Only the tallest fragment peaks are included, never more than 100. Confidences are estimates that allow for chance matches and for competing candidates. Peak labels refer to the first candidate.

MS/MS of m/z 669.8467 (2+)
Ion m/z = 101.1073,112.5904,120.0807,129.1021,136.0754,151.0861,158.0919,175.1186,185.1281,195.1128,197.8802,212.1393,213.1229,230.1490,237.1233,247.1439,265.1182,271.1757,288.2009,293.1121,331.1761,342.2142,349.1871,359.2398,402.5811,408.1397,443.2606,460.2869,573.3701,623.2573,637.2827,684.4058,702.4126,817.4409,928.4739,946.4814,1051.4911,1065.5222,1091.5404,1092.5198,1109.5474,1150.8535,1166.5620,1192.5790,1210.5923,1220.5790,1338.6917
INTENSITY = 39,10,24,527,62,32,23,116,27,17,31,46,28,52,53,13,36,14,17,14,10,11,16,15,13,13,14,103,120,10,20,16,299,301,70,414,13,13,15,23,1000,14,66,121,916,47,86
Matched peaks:
- 175.1186: y1
- 288.2009: y2
- 359.2398: y3
- 460.2869: y4
- 573.3701: y5
- 702.4126: y6
- 817.4409: y7
- 946.4814: y8
- 1109.5474: y9
- 1210.5923: y10
- 230.1490: b2
- 637.2827: b5
- 1051.4911: b9
- 158.0919: y1-NH3
- 271.1757: y2-NH3
- 342.2142: y3-NH3
- 443.2606: y4-NH3
- 684.4058: y6-H2O
- 928.4739: y8-H2O
- 1091.5404: y9-H2O
- 1092.5198: y9-NH3
- 1192.5790: y10-H2O
- 212.1393: b2-H2O
- 213.1229: b2-NH3
- 101.1073: a1
- 1338.6917: precursor
- 185.1281: internal AL
- 237.1233: internal TY-CO
- 265.1182: internal TY
- 293.1121: internal YE
- 408.1397: internal YED
- 136.0754: imm. Y
Proposed sequence: KTYEDEITALR
ID confidence: 99%
Modified residues: none
Formula: C58H95N15O21
Share of listed intensity explained: 83%
Protein: LTD domain-containing protein (A0A5K4FFR4)
Position in protein: 109-119
Precursor neutral mass: 1337.679 Da

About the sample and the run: Source organism: Schistosoma mansoni. Conditions of this sample: material: esophageal fragment of adult worm; time: adult, 45 days after mouse infection. Peptides were produced with trypsin as the protease. Acquisition was done on Q Exactive HF.